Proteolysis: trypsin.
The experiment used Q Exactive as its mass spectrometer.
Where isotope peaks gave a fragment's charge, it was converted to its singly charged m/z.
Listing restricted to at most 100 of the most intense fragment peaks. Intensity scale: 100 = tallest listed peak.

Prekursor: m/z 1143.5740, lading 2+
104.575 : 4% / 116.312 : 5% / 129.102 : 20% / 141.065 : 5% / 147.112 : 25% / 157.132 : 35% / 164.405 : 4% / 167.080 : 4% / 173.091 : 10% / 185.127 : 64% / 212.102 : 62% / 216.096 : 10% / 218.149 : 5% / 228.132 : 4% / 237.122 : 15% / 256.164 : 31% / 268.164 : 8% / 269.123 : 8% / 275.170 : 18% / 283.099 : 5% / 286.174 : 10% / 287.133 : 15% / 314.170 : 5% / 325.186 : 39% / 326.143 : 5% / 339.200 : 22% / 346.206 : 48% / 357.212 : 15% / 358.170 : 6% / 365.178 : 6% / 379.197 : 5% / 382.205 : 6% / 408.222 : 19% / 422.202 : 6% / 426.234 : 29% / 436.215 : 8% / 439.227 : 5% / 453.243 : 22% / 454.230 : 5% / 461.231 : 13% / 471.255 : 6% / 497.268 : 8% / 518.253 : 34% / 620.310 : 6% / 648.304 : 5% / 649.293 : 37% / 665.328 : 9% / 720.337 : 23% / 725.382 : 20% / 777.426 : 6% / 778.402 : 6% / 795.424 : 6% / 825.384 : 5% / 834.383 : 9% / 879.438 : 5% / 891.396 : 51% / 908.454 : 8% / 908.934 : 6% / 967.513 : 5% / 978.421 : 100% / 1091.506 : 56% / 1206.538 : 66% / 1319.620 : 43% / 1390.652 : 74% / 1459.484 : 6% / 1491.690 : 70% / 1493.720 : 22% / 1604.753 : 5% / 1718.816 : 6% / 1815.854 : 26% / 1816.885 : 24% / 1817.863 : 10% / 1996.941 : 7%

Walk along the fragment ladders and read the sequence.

With a charge of 2+, the precursor at m/z 1143.5740 amounts to 2285.133 Da as a neutral molecule.

The y ions, taken from the C-terminus, build up from water plus a proton (19.018):
y1 147.112: +128.094 = K
y2 218.149: +71.037 = A
y3 275.170: +57.021 = G
y4 346.206: +71.036 = A
y5 461.231: +115.025 = D
y6 518.253: +57.022 = G
y7 649.293: +131.040 = M
y8 720.337: +71.044 = A
y9 834.383: +114.046 = N
y10 891.396: +57.013 = G
y11 978.421: +87.025 = S
y12 1091.506: +113.085 = L/I
y13 1206.538: +115.032 = D
y14 1319.620: +113.082 = L/I
y15 1390.652: +71.032 = A
y16 1491.690: +101.038 = T
y18 1718.816: +227.126 = maybe A + R, or L/I + N, or Q + V; order not shown
y19 1815.854: +97.038 = P
MH+ exceeds the last y ion by 470.29, corresponding to a gap of unknown composition

b ladder (N-terminus first), start = proton (1.007):
b2 185.127: +184.120 = maybe A + L/I; order not shown
b3 256.164: +71.037 = A
b4 357.212: +101.048 = T
b5 471.255: +114.043 = N
b? 795.424: +324.169 = a gap of unknown composition
b? 967.513: +172.089 = maybe A + T; order not shown

Sequence with mass gaps: {184.120}ATNP{227.126}TALDLSGNAMGDAGAK. Leu and Ile weigh the same, so both are written L.

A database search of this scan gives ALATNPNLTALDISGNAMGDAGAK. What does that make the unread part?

The gap of 184.120 is AL, calculated 184.121.
The gap of 227.126 is NL, calculated 227.127.
The peptide's calculated mass is 2285.132 Da.

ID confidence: 99%
Interpreted peaks:
129.10,y1-H2O
147.11,y1
157.13,a2
173.09,int(AT)
185.13,b2
212.10,int(NP)
216.10,int(TN)
218.15,y2
228.13,int(NL)
256.16,b3
268.16,int(LAT-H2O)
269.12,int(ATN-H2O)
275.17,y3
286.17,int(LAT)
287.13,int(ATN)
325.19,int(PNL)
326.14,int(NPN)
339.20,b4-H2O
346.21,y4
357.21,b4
426.23,int(PNLT)
439.23,int(NPNL)
453.24,b5-H2O
454.23,b5-NH3
461.23,y5
471.26,b5
497.27,int(PNLTA)
518.25,y6
649.29,y7
665.33,b7-NH3
720.34,y8
777.43,b8-H2O
778.40,b8-NH3
795.42,b8
834.38,y9
879.44,b9-NH3
891.40,y10
908.45,y19(2+)
967.51,b10
978.42,y11
1091.51,y12
1206.54,y13
1319.62,y14
1390.65,y15
1491.69,y16
1718.82,y18
1815.85,y19